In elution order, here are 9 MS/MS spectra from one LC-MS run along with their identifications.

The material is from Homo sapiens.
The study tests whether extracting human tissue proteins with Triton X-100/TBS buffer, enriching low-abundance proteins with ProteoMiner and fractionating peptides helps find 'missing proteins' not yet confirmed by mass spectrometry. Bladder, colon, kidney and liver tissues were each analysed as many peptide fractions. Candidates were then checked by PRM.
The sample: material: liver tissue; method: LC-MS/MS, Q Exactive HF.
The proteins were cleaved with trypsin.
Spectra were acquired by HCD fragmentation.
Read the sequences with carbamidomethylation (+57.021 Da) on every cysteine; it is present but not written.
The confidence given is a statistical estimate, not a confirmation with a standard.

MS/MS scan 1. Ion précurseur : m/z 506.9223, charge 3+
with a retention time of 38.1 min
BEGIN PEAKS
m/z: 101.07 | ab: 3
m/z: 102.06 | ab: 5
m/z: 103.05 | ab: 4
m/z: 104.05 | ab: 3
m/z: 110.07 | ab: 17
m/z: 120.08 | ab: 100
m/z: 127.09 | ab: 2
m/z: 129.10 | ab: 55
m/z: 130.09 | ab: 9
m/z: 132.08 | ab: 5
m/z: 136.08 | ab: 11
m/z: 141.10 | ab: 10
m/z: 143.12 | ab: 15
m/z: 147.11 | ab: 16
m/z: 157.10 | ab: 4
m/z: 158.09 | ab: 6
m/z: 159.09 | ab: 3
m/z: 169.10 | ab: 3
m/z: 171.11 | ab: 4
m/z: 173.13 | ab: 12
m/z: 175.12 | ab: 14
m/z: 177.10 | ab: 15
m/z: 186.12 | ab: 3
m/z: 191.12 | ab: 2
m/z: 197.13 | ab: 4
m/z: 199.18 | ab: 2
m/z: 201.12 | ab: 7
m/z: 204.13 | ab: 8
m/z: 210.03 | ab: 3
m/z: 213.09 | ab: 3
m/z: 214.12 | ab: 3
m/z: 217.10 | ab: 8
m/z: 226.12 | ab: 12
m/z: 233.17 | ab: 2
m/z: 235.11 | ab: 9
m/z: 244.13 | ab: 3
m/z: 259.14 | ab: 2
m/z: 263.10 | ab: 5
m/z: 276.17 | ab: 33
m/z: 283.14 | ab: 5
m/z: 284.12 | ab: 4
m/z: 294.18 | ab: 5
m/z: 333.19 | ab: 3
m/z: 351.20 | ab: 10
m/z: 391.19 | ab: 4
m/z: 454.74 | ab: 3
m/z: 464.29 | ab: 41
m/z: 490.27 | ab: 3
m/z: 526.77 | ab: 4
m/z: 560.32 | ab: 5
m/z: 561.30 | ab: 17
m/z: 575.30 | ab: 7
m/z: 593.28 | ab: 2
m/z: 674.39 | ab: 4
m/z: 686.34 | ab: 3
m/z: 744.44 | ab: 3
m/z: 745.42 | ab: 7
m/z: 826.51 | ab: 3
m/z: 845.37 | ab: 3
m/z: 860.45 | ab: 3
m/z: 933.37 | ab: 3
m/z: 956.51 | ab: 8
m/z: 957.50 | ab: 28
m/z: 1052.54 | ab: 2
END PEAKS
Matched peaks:
175.12  y1 +R
276.17  y2 +T
391.19  y3 +N[Deamidated]
561.30  y5 +GL
674.39  y6 +L
745.42  y7 +A
860.45  y8 +D
957.50  y9 +P
263.10  b2 +FD
845.37  b8
158.09  y1-NH3
259.14  y2-NH3
244.13  y4-NH3^2
235.11  a2
284.12  int PDA
120.08  F immonium
Call: FDGNKPDALGLN[Deamidated]TR (high)
Mass error: -1.5 ppm

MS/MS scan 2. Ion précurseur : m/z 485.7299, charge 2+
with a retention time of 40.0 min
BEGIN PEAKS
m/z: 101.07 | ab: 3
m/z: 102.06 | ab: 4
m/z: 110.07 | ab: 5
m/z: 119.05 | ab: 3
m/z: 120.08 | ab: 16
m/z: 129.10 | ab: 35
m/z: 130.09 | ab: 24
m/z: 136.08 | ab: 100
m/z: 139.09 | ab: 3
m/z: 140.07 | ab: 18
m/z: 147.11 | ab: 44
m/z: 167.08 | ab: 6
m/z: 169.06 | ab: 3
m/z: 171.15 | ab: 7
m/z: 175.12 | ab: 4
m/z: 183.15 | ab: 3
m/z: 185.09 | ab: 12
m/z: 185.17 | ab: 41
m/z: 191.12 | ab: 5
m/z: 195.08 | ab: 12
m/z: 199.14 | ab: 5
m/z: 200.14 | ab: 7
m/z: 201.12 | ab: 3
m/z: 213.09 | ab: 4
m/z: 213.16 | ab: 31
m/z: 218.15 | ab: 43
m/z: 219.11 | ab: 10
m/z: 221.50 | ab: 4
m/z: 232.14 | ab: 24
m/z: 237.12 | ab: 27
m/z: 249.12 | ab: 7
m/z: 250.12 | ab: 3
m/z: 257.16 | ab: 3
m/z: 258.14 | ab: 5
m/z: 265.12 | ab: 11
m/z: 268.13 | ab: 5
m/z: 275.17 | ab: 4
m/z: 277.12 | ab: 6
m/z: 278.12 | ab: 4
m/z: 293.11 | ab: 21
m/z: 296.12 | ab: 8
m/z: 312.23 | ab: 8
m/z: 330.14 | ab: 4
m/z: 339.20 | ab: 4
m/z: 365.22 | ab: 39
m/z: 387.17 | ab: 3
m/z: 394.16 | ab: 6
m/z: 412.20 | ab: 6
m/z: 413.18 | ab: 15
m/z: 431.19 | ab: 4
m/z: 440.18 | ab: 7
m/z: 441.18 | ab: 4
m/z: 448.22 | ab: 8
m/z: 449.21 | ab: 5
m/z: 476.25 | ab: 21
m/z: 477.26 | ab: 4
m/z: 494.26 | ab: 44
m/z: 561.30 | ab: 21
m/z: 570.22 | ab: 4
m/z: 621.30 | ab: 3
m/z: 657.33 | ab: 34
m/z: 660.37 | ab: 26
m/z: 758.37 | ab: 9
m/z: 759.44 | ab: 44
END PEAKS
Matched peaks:
147.11  y1 +K
218.15  y2 +A
365.22  y3 +F
494.26  y4 +E
657.33  y5 +Y
758.37  y6 +T
213.09  b2 +[Gln->pyro-Glu]-QT
129.10  y1-H2O
130.09  y1-NH3
200.14  y2-H2O
201.12  y2-NH3
476.25  y4-H2O
195.08  b2-H2O
296.12  b3-H2O
185.09  a2
191.12  int FA-CO
219.11  int FA
237.12  int TY-CO
249.12  int EF-CO
265.12  int TY
277.12  int EF
293.11  int YE
394.16  int TYE
440.18  int YEF
101.07  Q immonium
102.06  E immonium
120.08  F immonium
136.08  Y immonium
Call: [Gln->pyro-Glu]-QTTYEFAK (high)
Mass error: +0.9 ppm; Source protein: 17-beta-hydroxysteroid dehydrogenase 13 (HSD17B13, Q7Z5P4); Protein positions: 51-58; Taxon: Homo sapiens

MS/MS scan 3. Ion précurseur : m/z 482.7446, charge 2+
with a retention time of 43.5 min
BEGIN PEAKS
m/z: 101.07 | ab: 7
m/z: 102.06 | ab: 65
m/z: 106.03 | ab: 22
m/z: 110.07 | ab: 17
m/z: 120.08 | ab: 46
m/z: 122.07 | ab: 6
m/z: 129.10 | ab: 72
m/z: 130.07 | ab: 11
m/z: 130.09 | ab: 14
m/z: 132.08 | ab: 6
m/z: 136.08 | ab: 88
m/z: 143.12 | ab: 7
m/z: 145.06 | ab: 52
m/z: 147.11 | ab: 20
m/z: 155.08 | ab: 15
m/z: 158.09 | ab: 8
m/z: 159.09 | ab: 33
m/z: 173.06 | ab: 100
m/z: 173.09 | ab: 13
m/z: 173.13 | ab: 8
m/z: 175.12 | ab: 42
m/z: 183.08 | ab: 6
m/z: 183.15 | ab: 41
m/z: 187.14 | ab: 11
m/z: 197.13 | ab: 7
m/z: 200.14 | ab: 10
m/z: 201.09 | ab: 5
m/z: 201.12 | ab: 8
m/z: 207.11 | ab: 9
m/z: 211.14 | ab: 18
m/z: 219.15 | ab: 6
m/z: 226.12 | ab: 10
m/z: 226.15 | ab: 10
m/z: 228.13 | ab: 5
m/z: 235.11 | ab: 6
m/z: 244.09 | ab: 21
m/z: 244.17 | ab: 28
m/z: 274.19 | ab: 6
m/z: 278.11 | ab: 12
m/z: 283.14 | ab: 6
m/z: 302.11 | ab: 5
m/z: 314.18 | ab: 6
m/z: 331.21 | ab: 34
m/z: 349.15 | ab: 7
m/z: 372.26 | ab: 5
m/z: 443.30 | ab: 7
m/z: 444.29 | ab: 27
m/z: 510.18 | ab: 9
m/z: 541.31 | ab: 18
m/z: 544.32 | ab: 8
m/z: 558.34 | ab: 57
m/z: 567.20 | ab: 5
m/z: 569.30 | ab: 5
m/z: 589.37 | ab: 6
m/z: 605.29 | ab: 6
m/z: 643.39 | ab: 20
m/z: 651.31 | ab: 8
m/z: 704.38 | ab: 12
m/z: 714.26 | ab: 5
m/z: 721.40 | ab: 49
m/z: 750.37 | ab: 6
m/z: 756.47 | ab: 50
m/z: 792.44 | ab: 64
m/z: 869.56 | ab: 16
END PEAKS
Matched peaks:
175.12  y1 +R
274.19  y2 +V
331.21  y3 +G
444.29  y4 +L
558.34  y5 +N
721.40  y6 +Y
792.44  y7 +A
173.06  b1 +[Carbamyl]-E
244.09  b2 +A
158.09  y1-NH3
314.18  y3-NH3
541.31  y5-NH3
145.06  a1
200.14  int NL-CO
207.11  int AY-CO
228.13  int NL
235.11  int AY
278.11  int YN
349.15  int AYN
102.06  E immonium
136.08  Y immonium
Call: [Carbamyl]-EAYNLGVR (high)
Mass error: -2.8 ppm

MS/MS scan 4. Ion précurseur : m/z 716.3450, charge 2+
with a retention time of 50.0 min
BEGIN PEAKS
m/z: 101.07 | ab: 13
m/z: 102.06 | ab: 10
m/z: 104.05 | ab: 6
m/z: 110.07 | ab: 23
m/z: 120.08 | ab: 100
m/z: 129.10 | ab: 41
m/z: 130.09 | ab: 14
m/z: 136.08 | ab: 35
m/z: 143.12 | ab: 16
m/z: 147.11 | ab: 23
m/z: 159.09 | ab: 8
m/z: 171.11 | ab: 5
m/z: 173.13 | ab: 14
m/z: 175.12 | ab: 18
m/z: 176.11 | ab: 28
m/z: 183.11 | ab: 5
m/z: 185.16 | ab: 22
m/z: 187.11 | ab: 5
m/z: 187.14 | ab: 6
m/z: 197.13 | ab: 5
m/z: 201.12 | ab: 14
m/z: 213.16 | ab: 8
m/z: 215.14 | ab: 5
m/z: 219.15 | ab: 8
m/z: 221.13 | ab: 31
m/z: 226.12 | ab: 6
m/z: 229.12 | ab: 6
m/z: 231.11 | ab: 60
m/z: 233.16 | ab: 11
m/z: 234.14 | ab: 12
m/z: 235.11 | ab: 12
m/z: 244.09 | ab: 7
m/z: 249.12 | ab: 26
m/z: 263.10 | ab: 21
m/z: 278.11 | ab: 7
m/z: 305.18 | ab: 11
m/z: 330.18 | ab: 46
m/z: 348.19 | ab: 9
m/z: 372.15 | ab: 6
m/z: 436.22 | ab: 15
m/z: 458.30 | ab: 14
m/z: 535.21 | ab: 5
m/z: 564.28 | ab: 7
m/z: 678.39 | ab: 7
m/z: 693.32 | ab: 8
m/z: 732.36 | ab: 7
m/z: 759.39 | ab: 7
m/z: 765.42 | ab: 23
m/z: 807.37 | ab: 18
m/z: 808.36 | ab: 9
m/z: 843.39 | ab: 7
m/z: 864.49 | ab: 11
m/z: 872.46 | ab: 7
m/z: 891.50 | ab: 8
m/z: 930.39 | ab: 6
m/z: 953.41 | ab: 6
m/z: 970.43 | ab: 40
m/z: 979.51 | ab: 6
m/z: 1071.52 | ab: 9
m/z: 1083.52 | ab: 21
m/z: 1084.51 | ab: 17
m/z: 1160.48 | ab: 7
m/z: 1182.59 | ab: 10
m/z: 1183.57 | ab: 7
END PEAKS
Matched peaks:
147.11  y1 +K
234.14  y2 +S
305.18  y3 +A
436.22  y4 +M
564.28  y5 +Q
693.32  y6 +E
807.37  y7 +N
970.43  y8 +Y
1083.52  y9 +I
1182.59  y10 +V
249.12  b2 +FT
348.19  b3 +V
129.10  y1-H2O
130.09  y1-NH3
953.41  y8-NH3
231.11  b2-H2O
330.18  b3-H2O
221.13  a2
173.13  int TV-CO
183.11  int TV-H2O
185.16  int VI-CO
201.12  int TV
213.16  int VI
244.09  int NE
278.11  int YN
372.15  int NEQ
535.21  int YNEQ
101.07  Q immonium
102.06  E immonium
104.05  M immonium
120.08  F immonium
136.08  Y immonium
Call: FTVIYNEQMASK selected as M+1 (fairly high)
Source protein: Thiol S-methyltransferase TMT1A (TMT1A, Q9H8H3); Protein positions: 43-54; Taxon: Homo sapiens

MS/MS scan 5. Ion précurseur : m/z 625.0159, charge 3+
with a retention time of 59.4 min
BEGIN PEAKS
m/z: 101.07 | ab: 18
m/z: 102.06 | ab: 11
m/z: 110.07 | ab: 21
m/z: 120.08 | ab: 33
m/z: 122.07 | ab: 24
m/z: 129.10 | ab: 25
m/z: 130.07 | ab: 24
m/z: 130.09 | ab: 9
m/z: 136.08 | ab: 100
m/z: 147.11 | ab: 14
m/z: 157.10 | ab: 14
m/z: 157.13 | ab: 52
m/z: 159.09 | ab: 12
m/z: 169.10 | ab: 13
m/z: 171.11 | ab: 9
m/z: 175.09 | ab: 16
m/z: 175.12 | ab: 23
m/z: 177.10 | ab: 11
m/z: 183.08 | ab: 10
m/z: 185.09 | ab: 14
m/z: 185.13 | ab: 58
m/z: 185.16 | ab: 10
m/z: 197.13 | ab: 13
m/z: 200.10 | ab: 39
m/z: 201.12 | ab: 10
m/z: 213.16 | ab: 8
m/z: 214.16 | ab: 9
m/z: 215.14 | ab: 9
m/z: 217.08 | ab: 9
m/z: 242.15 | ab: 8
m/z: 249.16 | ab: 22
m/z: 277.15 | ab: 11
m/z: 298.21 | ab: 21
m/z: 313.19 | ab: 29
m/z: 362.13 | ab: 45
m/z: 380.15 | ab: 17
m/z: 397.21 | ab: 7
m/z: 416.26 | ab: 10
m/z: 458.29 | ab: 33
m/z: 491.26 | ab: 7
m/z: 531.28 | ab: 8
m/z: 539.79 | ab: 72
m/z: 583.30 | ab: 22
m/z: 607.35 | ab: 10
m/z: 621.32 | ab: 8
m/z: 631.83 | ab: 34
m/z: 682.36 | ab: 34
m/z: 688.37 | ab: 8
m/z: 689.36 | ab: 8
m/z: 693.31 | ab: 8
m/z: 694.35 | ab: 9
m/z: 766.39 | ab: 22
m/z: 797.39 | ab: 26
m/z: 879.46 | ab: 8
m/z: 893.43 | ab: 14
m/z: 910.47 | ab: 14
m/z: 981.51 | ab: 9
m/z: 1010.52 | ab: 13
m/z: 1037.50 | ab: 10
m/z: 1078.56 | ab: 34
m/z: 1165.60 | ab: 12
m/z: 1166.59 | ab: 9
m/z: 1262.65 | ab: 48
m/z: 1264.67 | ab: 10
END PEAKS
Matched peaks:
175.12  y1 +R
416.26  y3 +QL
682.36  y5 +HE
797.39  y6 +D
910.47  y7 +I
981.51  y8 +A
491.26  y8^2
1078.56  y9 +P
539.79  y9^2
1165.60  y10 +S
583.30  y10^2
1262.65  y11 +P
631.83  y11^2
688.37  y12^2 +L
185.13  b2 +AL
298.21  b3 +I
157.13  a2
313.19  int IAQ
397.21  int PAID
101.07  Q immonium
102.06  E immonium
110.07  H immonium
Call: ALIAQLPSPAIDHEQLR selected as M+1 (fairly high)
Source protein: Microtubule-actin cross-linking factor 1, isoforms 6/7 (MACF1, O94854); Protein positions: 1928-1944; Taxon: Homo sapiens

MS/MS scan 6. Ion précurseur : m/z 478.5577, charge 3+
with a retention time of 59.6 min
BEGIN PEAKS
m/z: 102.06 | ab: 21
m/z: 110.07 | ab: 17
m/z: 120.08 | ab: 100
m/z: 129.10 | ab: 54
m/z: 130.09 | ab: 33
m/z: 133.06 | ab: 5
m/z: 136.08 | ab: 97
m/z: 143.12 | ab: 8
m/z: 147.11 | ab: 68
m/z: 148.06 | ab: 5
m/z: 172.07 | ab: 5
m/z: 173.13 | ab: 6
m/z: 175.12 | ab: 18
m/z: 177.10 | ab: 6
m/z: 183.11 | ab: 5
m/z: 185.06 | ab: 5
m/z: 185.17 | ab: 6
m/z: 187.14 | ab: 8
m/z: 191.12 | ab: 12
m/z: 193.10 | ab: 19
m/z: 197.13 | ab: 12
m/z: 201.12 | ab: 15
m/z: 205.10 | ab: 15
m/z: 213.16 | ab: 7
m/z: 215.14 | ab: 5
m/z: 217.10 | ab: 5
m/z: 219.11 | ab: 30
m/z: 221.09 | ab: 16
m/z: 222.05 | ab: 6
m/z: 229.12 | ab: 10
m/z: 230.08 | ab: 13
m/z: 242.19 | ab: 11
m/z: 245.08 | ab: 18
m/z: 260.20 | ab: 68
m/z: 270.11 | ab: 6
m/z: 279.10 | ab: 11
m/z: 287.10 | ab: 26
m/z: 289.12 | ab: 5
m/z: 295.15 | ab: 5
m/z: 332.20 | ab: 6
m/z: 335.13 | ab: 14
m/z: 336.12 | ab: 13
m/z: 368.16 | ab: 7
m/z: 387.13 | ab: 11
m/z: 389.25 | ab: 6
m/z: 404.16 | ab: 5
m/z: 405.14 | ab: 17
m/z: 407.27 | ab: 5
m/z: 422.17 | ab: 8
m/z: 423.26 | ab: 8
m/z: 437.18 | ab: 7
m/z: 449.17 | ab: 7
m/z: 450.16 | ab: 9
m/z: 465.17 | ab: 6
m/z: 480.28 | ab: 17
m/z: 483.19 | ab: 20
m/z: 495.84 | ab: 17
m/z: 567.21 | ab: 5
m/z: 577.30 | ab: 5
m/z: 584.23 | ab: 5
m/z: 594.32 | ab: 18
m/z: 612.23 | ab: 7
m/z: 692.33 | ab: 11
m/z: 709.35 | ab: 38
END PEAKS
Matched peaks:
147.11  y1 +K
260.20  y2 +L
423.26  y3 +Y
480.28  y4 +G
594.32  y5 +N
709.35  y6 +D
205.10  b2 +FG
368.16  b3 +Y
483.19  b4 +D
612.23  b5 +E
129.10  y1-H2O
130.09  y1-NH3
242.19  y2-H2O
577.30  y5-NH3
692.33  y6-NH3
177.10  a2
584.23  a5
172.07  int NG
193.10  int GY-CO
201.12  int ID-CO
221.09  int GY
229.12  int ID
230.08  int DN
245.08  int DE
279.10  int YD
287.10  int DNG
335.13  int NGY
336.12  int GYD
450.16  int DNGY
102.06  E immonium
120.08  F immonium
136.08  Y immonium
Call: FGYDEIDNGYLK (high)
Mass error: +0.1 ppm; Source protein: Peroxisomal acyl-coenzyme A oxidase 1 (ACOX1, Q15067); Protein positions: 230-241; Taxon: Homo sapiens

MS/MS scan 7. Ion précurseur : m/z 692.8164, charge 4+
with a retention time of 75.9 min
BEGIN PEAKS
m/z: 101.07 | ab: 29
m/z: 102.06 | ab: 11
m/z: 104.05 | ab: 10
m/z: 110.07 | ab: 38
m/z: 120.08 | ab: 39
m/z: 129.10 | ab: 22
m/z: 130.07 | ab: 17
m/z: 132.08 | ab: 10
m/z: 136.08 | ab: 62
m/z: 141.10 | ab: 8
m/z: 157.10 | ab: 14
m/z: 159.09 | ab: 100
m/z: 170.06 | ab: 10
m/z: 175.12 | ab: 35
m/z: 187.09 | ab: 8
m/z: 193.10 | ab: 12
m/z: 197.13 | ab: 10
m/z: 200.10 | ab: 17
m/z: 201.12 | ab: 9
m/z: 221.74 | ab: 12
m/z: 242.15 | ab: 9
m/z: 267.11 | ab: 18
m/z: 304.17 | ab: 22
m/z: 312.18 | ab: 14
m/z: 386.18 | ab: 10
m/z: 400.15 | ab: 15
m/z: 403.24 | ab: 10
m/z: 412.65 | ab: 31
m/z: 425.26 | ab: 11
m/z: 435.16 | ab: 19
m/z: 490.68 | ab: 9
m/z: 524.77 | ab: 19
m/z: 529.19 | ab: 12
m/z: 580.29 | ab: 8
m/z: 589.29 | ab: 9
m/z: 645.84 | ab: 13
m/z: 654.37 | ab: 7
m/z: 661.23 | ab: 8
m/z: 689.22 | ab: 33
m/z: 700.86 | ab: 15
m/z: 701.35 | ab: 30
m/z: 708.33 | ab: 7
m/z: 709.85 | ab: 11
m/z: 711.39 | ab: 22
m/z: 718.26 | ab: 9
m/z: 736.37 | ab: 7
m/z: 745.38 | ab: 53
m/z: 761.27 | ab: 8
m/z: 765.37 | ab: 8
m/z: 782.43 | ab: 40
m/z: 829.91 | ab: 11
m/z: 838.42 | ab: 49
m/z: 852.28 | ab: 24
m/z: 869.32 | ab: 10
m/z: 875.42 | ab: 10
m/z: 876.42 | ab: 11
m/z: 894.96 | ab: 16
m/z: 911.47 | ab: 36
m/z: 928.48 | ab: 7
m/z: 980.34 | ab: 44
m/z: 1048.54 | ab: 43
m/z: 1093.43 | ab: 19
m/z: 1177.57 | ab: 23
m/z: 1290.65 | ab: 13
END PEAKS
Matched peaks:
175.12  y1 +R
312.18  y2 +H
425.26  y3 +L
654.37  y5 +TQ
711.39  y6 +G
782.43  y7 +A
911.47  y8 +E
1048.54  y9 +H
524.77  y9^2
1177.57  y10 +E
589.29  y10^2
1290.65  y11 +L
645.84  y11^2
709.85  y12^2 +Q
745.38  y13^2 +A
838.42  y14^2 +W
894.96  y15^2 +I
400.15  b3 +MMH
529.19  b4 +E
689.22  b5 +C
852.28  b6 +Y
980.34  b7 +Q
490.68  b7^2
1093.43  b8 +I
580.29  y10-H2O^2
700.86  y12-H2O^2
701.35  y12-NH3^2
736.37  y13-H2O^2
829.91  y14-NH3^2
661.23  a5
200.10  int AQ
242.15  int QI
267.11  int HE
386.18  int WAQ
101.07  Q immonium
102.06  E immonium
104.05  M immonium
110.07  H immonium
136.08  Y immonium
159.09  W immonium
Call: MMHECYQIWAQLEHEAGTQLHR (high)
Mass error: -1.9 ppm; Source protein: Peroxisomal sarcosine oxidase (PIPOX, Q9P0Z9); Protein positions: 67-88; Taxon: Homo sapiens

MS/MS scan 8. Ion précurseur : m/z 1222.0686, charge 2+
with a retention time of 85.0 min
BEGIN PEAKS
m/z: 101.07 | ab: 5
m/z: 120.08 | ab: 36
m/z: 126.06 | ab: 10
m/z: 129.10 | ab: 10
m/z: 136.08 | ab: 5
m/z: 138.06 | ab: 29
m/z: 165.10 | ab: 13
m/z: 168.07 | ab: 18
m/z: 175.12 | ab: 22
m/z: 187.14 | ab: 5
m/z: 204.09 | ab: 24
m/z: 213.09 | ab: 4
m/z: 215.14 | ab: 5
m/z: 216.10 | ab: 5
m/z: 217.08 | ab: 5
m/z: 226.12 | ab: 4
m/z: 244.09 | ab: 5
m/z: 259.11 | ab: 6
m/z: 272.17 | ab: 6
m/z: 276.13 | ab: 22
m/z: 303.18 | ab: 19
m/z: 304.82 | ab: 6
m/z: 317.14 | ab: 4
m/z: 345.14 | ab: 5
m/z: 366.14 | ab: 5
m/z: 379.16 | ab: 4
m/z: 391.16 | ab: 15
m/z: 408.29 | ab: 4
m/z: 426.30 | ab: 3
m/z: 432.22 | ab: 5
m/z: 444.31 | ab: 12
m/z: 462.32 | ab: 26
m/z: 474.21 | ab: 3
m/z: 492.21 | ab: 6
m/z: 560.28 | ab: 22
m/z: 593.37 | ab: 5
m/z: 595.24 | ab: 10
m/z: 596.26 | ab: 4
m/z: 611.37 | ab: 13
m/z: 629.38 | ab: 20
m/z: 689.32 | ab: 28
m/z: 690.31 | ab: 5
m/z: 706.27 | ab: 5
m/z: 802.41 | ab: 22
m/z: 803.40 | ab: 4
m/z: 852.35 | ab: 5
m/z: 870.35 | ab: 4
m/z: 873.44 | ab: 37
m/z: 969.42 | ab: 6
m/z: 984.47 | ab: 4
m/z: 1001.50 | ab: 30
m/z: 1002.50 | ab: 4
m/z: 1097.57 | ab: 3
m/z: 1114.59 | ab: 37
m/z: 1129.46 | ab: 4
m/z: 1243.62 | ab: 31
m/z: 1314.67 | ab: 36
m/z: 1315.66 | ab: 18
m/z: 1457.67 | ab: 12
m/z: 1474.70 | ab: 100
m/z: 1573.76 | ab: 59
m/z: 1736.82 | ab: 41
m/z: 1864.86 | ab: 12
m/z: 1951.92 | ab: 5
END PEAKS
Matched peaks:
175.12  y1 +R
303.18  y2 +Q
432.22  y3 +E
560.28  y4 +Q
689.32  y5 +E
802.41  y6 +L
873.44  y7 +A
1001.50  y8 +Q
1114.59  y9 +L
1243.62  y10 +E
1314.67  y11 +A
1474.70  y12 +C
1573.76  y13 +V
1736.82  y14 +Y
1864.86  y15 +Q
1951.92  y16 +S
276.13  b2 +FQ
391.16  b3 +D
492.21  b4 +T
870.35  b7 +SQY
969.42  b8 +V
1129.46  b9 +C
984.47  y8-NH3
1097.57  y9-NH3
1457.67  y12-NH3
259.11  b2-NH3
474.21  b4-H2O
852.35  b7-H2O
216.10  int SQ
217.08  int DT
244.09  int QD
317.14  int TSQ
345.14  int QDT
379.16  int SQY
101.07  Q immonium
120.08  F immonium
136.08  Y immonium
Call: FQDTSQYVCAELQALEQEQR (high)
Mass error: +4.3 ppm; Source protein: EH domain-binding protein 1-like protein 1 (EHBP1L1, Q8N3D4); Protein positions: 1356-1375; Taxon: Homo sapiens

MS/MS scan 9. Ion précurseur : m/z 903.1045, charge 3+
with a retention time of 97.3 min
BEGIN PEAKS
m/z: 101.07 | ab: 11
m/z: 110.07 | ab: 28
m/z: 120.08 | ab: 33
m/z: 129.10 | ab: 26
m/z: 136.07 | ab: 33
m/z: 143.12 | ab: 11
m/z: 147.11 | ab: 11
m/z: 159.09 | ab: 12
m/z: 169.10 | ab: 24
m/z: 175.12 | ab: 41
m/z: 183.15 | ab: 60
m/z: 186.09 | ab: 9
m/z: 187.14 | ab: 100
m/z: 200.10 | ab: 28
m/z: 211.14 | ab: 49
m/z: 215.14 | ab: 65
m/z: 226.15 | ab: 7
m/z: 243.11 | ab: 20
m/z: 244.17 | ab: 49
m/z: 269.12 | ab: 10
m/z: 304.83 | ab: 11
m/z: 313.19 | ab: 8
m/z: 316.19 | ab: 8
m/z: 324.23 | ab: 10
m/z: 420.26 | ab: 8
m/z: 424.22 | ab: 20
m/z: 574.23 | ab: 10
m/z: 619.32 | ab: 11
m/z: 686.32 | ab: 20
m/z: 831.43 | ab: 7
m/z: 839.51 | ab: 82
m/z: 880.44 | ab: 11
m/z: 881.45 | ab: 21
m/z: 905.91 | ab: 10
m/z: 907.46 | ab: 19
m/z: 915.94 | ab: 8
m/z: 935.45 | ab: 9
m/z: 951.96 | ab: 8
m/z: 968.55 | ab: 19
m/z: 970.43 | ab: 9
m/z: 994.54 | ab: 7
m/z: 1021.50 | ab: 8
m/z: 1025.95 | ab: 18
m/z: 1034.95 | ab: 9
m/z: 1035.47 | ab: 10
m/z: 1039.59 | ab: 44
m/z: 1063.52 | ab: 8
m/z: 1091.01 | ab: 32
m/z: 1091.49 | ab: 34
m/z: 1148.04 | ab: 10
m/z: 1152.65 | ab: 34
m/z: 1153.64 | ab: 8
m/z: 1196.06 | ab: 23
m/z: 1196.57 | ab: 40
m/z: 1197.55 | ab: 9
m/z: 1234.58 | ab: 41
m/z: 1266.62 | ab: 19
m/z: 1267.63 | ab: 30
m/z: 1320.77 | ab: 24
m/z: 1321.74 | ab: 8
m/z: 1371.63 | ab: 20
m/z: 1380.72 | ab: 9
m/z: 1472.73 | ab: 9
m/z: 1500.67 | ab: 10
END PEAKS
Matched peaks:
175.12  y1 +R
619.32  y5
424.22  y7^2 +EV
1234.58  y11
1371.63  y12 +H
686.32  y12^2
1500.67  y13 +E
905.91  y15^2 +YF
970.43  y16^2 +E
1034.95  y17^2 +Q[Deamidated]
1091.49  y18^2 +I
1148.04  y19^2 +I
1196.57  y20^2 +P
215.14  b2 +TL
316.19  b3 +T
1025.95  y17-H2O^2
187.14  a2
324.23  int PII
110.07  H immonium
120.08  F immonium
136.07  Y immonium
Call: TLTPIIQ[Deamidated]EYFEHGDTNEVAEMLR (fairly high)
Mass error: +2.6 ppm; Source protein: Programmed cell death protein 4 (PDCD4, Q53EL6); Protein positions: 167-189; Taxon: Homo sapiens